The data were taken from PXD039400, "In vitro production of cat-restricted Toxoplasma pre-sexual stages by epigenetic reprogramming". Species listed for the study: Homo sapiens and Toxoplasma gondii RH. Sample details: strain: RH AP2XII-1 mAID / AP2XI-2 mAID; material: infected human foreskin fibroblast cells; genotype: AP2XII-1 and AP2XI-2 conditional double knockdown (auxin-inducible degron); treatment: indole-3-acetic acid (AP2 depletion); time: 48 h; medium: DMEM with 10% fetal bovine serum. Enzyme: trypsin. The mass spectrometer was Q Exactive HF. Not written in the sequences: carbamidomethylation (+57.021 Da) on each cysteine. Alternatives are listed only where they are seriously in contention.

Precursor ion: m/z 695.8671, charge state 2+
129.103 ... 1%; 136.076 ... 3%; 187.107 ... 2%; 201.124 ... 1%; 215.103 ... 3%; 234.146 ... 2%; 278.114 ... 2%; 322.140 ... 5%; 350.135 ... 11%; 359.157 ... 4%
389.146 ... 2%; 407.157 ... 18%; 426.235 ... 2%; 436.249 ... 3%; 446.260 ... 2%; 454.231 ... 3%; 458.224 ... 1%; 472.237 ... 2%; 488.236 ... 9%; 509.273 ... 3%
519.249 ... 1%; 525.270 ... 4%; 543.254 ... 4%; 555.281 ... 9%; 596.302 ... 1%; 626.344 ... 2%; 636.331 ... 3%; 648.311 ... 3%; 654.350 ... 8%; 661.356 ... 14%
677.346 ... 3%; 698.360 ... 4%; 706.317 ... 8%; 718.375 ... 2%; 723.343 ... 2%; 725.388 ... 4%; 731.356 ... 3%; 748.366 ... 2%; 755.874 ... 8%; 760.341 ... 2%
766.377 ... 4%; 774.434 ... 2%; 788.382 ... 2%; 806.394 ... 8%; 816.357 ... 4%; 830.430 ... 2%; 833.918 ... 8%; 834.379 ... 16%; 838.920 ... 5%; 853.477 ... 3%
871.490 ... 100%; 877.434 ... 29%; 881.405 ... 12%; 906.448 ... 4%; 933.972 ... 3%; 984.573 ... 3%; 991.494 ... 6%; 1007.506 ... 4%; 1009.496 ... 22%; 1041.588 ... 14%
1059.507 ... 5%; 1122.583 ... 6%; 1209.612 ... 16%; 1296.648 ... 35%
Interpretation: [Acetyl]-SGYGLPISQEVAK
Certainty: 99%
PTMs: acetylation on the N-terminus | Monoisotopic mass: 1389.7140 Da | Bonds covered: 6 of 12 | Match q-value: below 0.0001 | Protein match: Fructose-bisphosphate aldolase 1 (ald-1, Q8I8I2) | Location: 2-14 | Organism: Toxoplasma gondii | Measured neutral mass: 1389.720 Da | Stretches of unproven order: S1-Y3, S8-Q9, E10-K13
Peaks accounted for: 129.103 y1-H2O+; 136.076 Imm-Y; 201.124 y2-NH3+; 278.114 int GYG; 322.140 a3+; 350.135 b3+; 389.146 b4-H2O+; 407.157 b4+; 426.235 int PISQ; 436.249 y8++; 446.260 y4+; 458.224 int ISQE; 555.281 int PISQE; 654.350 int PISQEV; 661.356 y6+; 774.434 y7+; 853.477 y8-H2O+; 871.490 y8+; 984.573 y9+; 1041.588 y10+